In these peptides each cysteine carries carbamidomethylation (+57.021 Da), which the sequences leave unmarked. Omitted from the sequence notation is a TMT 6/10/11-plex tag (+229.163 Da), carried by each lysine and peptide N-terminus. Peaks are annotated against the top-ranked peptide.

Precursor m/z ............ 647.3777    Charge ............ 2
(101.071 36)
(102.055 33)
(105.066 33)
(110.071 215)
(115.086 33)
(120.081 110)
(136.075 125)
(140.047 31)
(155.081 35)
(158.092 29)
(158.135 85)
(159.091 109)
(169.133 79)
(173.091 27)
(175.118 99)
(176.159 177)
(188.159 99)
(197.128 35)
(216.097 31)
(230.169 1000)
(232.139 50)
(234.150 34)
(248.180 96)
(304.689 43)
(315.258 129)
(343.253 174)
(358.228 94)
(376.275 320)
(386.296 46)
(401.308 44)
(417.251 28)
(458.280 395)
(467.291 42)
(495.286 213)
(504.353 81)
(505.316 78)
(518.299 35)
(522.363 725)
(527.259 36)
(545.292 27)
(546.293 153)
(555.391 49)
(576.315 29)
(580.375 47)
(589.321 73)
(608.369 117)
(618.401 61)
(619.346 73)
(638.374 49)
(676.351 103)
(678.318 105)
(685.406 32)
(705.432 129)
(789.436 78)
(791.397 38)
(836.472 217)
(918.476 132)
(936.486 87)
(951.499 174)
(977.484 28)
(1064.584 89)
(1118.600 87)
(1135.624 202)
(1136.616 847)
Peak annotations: 376.275 = y1+ +K, 505.316 = y2+ +E, 618.401 = y3+ +L, 705.432 = y4+ +S, 836.472 = y5+ +M, 951.499 = y6+ +D, 343.253 = b1+ +L, 458.280 = b2+ +D, 589.321 = b3+ +M, 676.351 = b4+ +S, 789.436 = b5+ +L, 918.476 = b6+ +E, 315.258 = a1+, 638.374 = precursor-H2O++, 102.055 = immonium E, 230.169 = intact tag
Proposed sequence: LDMSLEK [firm]
Modified residues: only the fixed ones
Theoretical neutral mass: 1292.7416 Da
Order taken from the database: none

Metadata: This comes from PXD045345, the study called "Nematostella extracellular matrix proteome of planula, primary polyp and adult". Sample species: Nematostella vectensis. Sample conditions: material: decellularized mesoglea (extracellular matrix). The enzyme used for digestion was trypsin. The spectra were recorded on Q Exactive.